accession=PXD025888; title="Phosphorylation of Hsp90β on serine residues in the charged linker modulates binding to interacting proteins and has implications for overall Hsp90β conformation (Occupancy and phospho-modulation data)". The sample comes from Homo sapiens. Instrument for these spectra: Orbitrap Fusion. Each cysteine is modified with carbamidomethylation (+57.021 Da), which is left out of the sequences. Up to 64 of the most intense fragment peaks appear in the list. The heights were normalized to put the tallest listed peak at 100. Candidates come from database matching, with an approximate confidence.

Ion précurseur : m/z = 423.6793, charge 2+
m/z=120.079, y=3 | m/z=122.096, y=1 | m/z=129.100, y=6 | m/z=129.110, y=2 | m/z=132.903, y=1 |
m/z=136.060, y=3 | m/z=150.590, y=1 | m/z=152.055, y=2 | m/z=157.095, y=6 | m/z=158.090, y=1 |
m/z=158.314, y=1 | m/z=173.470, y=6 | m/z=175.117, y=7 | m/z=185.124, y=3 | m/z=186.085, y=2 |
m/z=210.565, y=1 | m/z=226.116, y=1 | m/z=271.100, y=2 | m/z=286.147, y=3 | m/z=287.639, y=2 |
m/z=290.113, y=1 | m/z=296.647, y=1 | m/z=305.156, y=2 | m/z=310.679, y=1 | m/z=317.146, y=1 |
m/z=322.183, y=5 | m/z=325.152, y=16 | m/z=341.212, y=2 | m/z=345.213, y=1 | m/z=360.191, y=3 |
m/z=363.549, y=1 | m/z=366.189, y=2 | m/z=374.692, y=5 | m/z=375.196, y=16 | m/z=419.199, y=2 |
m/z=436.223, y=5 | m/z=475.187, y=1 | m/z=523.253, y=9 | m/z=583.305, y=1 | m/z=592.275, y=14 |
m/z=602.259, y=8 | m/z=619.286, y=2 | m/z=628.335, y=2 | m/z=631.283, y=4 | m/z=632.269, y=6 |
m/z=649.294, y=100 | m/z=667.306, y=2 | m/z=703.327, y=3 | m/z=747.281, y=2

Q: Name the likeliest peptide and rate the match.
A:
* VGS[+79.9663]SNFR (prob. 0.99)

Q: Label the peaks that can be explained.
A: y6-H3PO4 at 649.294; y6-H3PO4²⁺ at 325.152; y5-H3PO4 at 592.275; y4 at 523.253; y1 at 175.117; b2 at 157.095; a2 at 129.100; y2 at 322.183; y3 at 436.223; imm F at 120.079; imm R at 129.110; y3-NH3 at 419.199; y2-NH3 at 305.156; y1-NH3 at 158.090; b3-H3PO4 at 226.116

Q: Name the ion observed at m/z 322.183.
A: The ion observed at m/z 322.183 is y2. It represents the last 2 residues (FR), charge 1+.

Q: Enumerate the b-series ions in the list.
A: b2.

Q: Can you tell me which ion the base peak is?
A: m/z 649.294 is y6-H3PO4: the last 6 residues (GSSNFR), charge 1+ after loss of phosphoric acid.

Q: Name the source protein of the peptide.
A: Keratin, type II cytoskeletal 8 (KRT8, P05787), residues 41 to 47.